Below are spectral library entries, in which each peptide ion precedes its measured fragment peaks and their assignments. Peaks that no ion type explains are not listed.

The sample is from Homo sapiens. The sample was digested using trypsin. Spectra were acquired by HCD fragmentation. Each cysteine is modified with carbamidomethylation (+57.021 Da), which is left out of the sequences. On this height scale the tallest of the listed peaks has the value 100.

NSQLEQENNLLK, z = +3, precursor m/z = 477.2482
858.462 [46.92] [y(7)]; 841.440 [16.99] [y(7)-NH3]; 730.413 [100.00] [y(6)]; 713.393 [10.09] [y(6)-NH3]; 712.400 [8.74] [y(6)-H2O]; 601.367 [86.67] [y(5)]; 572.268 [17.75] [b(5)]; 487.327 [29.58] [y(4)]
443.223 [65.72] [b(4)]; 426.199 [12.37] [b(4)-NH3]; 425.219 [8.26] [b(4)-H2O]; 420.734 [10.33] [y(7)-H2O^2+]; 373.282 [13.90] [y(3)]; 371.192 [8.34] [internal QLE]; 330.141 [88.50] [b(3)]; 313.114 [12.90] [b(3)-NH3]
312.132 [12.12] [b(3)-H2O]; 260.198 [55.85] [y(2)]; 258.109 [8.20] [internal EQ]; 216.098 [7.76] [internal SQ]; 202.082 [32.58] [b(2)]; 147.113 [72.18] [y(1)]; 130.086 [29.63] [y(1)-NH3]; 129.103 [9.09] [y(1)-H2O]
Posterior probability: 99%

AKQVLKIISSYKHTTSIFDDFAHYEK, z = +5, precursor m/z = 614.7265
1171.494 [20.47] [y(9)]; 1024.431 [19.93] [y(8)]; 1014.590 [13.10] [b(18)-H2O^2+]; 909.413 [10.20] [y(7)]; 794.381 [9.91] [y(6)]; 787.358 [9.88] [y(13)^2+]; 759.411 [16.71] [b(20)^3+]; 726.006 [21.56] [y(18)^3+]
668.442 [15.71] [b(6)]; 647.313 [17.76] [y(5)]; 586.256 [14.12] [y(9)^2+]; 576.272 [20.79] [y(4)]; 540.347 [12.29] [b(5)]; 455.208 [5.94] [y(7)^2+]; 439.217 [11.76] [y(3)]; 427.262 [9.18] [b(4)]
397.694 [15.87] [y(6)^2+]; 200.138 [22.88] [b(2)]; 183.112 [11.13] [b(2)-NH3]; 147.112 [13.82] [y(1)]; 136.075 [14.56] [immonium Y]; 129.102 [100.00] [y(1)-H2O]; 120.081 [43.65] [immonium F]; 110.071 [10.06] [immonium H]
Posterior probability: 99%

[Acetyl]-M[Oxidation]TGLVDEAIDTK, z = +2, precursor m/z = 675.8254
1161.601 [24.12] [y(11)]; 1060.546 [85.06] [y(10)]; 1003.526 [21.74] [y(9)]; 890.440 [100.00] [y(8)]; 791.373 [73.49] [y(7)]; 658.335 [10.37] [y(6)-H2O]; 572.292 [7.38] [y(11)-H2O^2+]; 547.305 [11.77] [y(5)]
542.256 [4.42] [b(5)-H2O]; 476.269 [13.50] [y(4)]; 461.204 [22.74] [b(4)]; 433.209 [16.70] [a(4)]; 429.194 [5.58] [internal DEAI]; 363.186 [26.42] [y(3)]; 348.119 [30.10] [b(3)]; 330.110 [18.62] [b(3)-H2O]
291.099 [5.44] [b(2)]; 273.089 [14.84] [b(2)-H2O]; 248.159 [34.28] [y(2)]; 227.101 [6.75] [b(2)-CH4SO]; 213.157 [8.27] [internal LV]; 185.163 [12.49] [internal LV-CO]; 147.112 [23.43] [y(1)]; 130.085 [7.31] [y(1)-NH3]
129.101 [16.54] [y(1)-H2O]
Posterior probability: 99%